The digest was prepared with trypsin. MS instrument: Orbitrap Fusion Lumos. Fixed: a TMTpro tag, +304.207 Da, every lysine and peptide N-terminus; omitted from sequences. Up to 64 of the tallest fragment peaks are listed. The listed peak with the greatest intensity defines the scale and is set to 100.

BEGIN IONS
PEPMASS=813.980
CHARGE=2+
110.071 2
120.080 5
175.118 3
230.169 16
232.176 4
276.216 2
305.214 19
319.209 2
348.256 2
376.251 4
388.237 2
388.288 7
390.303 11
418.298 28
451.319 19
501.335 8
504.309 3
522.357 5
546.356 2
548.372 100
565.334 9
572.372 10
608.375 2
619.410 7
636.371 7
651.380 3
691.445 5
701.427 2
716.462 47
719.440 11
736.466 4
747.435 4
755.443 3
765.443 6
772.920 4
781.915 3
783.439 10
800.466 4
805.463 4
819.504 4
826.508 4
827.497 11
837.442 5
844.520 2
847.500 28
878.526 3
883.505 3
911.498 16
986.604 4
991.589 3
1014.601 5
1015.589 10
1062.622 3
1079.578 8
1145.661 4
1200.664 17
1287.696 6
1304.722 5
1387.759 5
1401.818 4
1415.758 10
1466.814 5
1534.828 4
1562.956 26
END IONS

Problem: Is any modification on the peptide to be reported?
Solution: Yes: oxidation on M2.

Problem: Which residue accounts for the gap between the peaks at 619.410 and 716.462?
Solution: Taking the difference yields 97.052, in agreement with proline (P), residue mass 97.053.

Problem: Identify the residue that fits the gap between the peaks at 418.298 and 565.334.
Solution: It works out to 147.036, which fits methionine (M) with oxidation (residue mass 147.035).

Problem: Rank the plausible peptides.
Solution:
* LM[Oxidation]AFQPAPK [99%]

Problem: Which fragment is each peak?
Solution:
- y2, 548.372
- y4, 716.462
- b5-CH4SO, 847.500
- b1, 418.298
- y1, 451.319
- whole tag, 305.214
- b5, 911.498
- b4-CH4SO, 719.440
- a1, 390.303
- y5-NH3, 827.497
- b4, 783.439
- b7-CH4SO, 1015.589
- b3-CH4SO, 572.372
- b2, 565.334
- b7, 1079.578
- b2-CH4SO, 501.335
- y3, 619.410
- b3, 636.371
- immonium F, 120.080
- y8-CH4SO, 1145.661
- precursor-NH3²⁺, 805.463
- a4, 755.443
- y6, 991.589
- y7, 1062.622
- a5, 883.505
- a3, 608.375
- y5, 844.520

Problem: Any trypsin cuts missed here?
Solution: There are none.